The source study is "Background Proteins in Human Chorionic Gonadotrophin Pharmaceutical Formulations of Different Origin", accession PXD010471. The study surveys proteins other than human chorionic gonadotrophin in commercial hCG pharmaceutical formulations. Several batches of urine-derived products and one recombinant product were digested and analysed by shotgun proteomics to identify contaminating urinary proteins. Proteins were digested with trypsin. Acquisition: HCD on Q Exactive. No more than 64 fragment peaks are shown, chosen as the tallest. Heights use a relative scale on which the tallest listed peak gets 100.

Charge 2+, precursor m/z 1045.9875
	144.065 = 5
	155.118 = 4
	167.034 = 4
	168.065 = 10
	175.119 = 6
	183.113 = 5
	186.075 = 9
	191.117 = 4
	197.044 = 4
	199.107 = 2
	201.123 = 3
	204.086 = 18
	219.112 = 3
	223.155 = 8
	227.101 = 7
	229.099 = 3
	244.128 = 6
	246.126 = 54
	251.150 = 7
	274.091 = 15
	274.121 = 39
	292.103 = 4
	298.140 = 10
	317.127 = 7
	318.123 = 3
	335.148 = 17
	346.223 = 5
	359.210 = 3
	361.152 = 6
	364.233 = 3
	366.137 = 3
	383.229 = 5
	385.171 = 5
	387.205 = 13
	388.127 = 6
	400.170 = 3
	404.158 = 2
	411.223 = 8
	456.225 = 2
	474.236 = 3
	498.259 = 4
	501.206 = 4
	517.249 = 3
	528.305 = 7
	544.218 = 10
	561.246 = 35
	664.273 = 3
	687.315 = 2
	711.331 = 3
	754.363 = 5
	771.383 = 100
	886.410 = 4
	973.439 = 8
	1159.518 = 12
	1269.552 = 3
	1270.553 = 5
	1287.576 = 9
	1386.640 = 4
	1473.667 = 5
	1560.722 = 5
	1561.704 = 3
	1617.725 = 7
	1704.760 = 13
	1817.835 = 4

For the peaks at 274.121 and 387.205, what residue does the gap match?
They sit 113.084 apart, and that matches leucine or isoleucine (L/I) (residue mass 113.084).

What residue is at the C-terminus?
Arginine [R].

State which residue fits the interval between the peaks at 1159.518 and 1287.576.
Peak-to-peak difference 128.058; matches glutamine (Q), residue mass 128.059.

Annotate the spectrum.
[(175.119, "y1"), (335.148, "y2"), (561.246, "y4"), (771.383, "y6"), (886.410, "y7"), (973.439, "y8"), (1159.518, "y9"), (1287.576, "y10"), (1386.640, "y11"), (1473.667, "y12"), (1560.722, "y13"), (1617.725, "y14"), (1704.760, "y15"), (1817.835, "y16"), (274.121, "b2"), (387.205, "b3"), (474.236, "b4"), (318.123, "y2-NH3"), (544.218, "y4-NH3"), (1270.553, "y10-NH3"), (456.225, "b4-H2O"), (687.315, "b7-H2O"), (246.126, "a2"), (359.210, "a3"), (183.113, "internal-IS-H2O"), (199.107, "internal-PE-CO"), (201.123, "internal-IS"), (227.101, "internal-PE")]

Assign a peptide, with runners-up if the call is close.
C(+57.02)LISGSSVQWSDPLPEC(+57.02)R [0.99]

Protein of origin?
Complement decay-accelerating factor (CD55, P08174), residues 204 to 221.

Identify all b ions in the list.
b2, b3 and b4.